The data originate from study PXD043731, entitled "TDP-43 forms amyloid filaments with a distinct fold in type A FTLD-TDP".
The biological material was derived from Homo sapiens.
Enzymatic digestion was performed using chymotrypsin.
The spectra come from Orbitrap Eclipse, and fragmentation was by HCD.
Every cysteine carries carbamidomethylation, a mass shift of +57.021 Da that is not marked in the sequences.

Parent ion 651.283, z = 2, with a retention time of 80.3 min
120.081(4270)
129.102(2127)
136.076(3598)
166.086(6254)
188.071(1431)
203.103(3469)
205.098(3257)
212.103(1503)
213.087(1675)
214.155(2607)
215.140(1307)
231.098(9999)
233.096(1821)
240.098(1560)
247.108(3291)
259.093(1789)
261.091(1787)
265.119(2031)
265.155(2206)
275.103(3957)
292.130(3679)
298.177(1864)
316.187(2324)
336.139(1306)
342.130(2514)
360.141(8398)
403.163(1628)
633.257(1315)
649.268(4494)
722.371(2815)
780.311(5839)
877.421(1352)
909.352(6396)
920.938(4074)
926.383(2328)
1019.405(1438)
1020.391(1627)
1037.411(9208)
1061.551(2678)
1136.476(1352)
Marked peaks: {"166.086": "y1", "265.155": "y2", "649.268": "b5", "780.311": "b6", "909.352": "b7", "1037.411": "b8", "1136.476": "b9", "1019.405": "b8-18", "1020.391": "b8-17", "120.081": "imm(F)"}
Best candidate: KMEMEMEQVF
Posterior probability: 0.99
Cleavages seen: 5 of 9
From protein: Septin-7 (SEPTIN7, Q16181)
Order not shown by the fragments: K1-E5